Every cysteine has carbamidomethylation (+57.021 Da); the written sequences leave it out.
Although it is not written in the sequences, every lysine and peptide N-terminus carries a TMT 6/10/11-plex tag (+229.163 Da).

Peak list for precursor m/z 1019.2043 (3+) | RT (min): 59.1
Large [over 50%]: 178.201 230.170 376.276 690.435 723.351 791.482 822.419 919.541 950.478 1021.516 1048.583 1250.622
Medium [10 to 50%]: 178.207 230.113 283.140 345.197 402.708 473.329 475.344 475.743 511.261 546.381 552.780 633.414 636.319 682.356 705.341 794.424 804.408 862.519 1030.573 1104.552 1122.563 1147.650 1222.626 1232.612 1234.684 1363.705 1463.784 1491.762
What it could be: {"N[Deamidated]GFSSVQATQLQTTQSVEGATGSAVK": "very high, 98%"}
Calculated mass: 3054.5875 Da
Error: +1.2 ppm
Bond coverage: 22 of 25
Neutral mass: 3054.591 Da
Residues whose order the peaks leave open: G2-S4, T14-Q15
Fragment matches:
230.113,int. TQ
230.170,cleaved tag
345.197,b1
376.276,y1
475.344,y2
546.381,y3
633.414,y4
636.319,b4
690.435,y5
705.341,b5-H2O
723.351,b5
791.482,y6
794.424,a6
804.408,b6-H2O
822.419,b6
862.519,y7
919.541,y8
950.478,b7
1021.516,b8
1030.573,y9-H2O
1048.583,y9
1104.552,b9-H2O
1122.563,b9
1147.650,y10
1222.626,a10
1232.612,b10-H2O
1234.684,y11
1250.622,b10
1363.705,b11
1463.784,y13
1491.762,b12

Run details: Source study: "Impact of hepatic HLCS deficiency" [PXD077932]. In terms of species, the sample is from Mus musculus. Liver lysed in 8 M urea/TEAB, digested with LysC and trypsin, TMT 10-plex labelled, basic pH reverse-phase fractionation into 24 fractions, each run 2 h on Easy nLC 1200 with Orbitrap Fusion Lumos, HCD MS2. The sample: run type: fraction series; material: liver; genotype: Hlcs floxed; time: 24 h fasted; tmt mix: eGFP-injected control and iCre-injected Hlcs liver knockout; fraction: 13. Proteins were cut into peptides with trypsin. The mass spectrometer used was Orbitrap Fusion Lumos, with HCD as the fragmentation method.